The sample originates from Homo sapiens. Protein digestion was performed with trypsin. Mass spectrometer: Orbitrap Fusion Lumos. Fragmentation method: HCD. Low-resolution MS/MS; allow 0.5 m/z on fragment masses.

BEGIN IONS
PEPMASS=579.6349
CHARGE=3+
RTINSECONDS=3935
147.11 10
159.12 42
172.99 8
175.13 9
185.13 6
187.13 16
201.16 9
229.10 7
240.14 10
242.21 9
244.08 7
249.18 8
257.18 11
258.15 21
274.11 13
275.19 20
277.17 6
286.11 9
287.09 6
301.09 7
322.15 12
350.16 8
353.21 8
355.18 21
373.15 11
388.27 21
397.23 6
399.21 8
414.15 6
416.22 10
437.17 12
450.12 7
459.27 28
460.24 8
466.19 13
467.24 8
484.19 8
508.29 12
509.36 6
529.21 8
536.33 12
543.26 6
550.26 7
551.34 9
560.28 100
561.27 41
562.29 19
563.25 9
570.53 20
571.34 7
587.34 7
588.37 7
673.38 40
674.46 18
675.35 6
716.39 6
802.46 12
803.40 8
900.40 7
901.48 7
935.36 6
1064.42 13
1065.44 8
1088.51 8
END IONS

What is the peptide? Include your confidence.
  VSWYLDGNEITAIQK [0.99]

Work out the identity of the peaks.
y1 147.11, immonium W 159.12, b2 187.13, y2-H2O 257.18, y2-NH3 258.15, y2 275.19, b3-H2O 355.18, b3 373.15, y3 388.27, y4 459.27, y4 M+1 460.24, a4 508.29, b4 536.33, y5-NH3 543.26, y5 560.28, y5 M+1 561.27, y6 673.38, y6 M+1 674.46, y7 802.46, b8 935.36, b9 1064.42, b9 M+1 1065.44, y10 1088.51

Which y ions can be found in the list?
y1, y2, y3, y4, y5, y6, y7 and y10.

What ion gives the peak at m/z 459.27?
Identity of m/z 459.27: y4 - the last 4 residues (AIQK), charge 1+.